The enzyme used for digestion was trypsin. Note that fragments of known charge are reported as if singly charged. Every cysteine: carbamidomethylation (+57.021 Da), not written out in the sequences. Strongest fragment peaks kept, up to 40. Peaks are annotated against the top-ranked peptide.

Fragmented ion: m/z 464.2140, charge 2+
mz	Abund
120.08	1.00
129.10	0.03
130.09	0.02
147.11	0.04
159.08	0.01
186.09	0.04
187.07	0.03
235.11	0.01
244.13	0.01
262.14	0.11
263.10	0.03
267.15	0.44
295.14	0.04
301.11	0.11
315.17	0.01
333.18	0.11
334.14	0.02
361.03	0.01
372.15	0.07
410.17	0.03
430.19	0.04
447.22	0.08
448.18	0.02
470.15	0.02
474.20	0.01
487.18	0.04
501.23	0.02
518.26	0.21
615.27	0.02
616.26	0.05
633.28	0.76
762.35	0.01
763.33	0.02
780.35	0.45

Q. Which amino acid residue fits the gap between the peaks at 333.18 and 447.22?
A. It works out to 114.04, which fits asparagine (N) (residue mass 114.04).

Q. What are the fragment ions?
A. 147.11: y1 | 262.14: y2 | 333.18: y3 | 447.22: y4 | 518.26: y5 | 633.28: y6 | 780.35: y7 | 295.14: b2 | 410.17: b3 | 129.10: y1-H2O | 130.09: y1-NH3 | 244.13: y2-H2O | 315.17: y3-H2O | 430.19: y4-NH3 | 501.23: y5-NH3 | 615.27: y6-H2O | 616.26: y6-NH3 | 762.35: y7-H2O | 763.33: y7-NH3 | 267.15: a2 | 159.08: internal DA-CO | 186.09: internal AN | 187.07: internal DA | 235.11: internal FD-CO | 263.10: internal FD | 301.11: internal DAN | 334.14: internal FDA | 372.15: internal DANA | 448.18: internal FDAN | 120.08: F immonium

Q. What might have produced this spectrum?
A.
  FFDANADK (high)

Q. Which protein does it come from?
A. Glucose-6-phosphate isomerase (LOC113494316, A0A7E5VJE9, Trichoplusia ni), residues 19 to 26.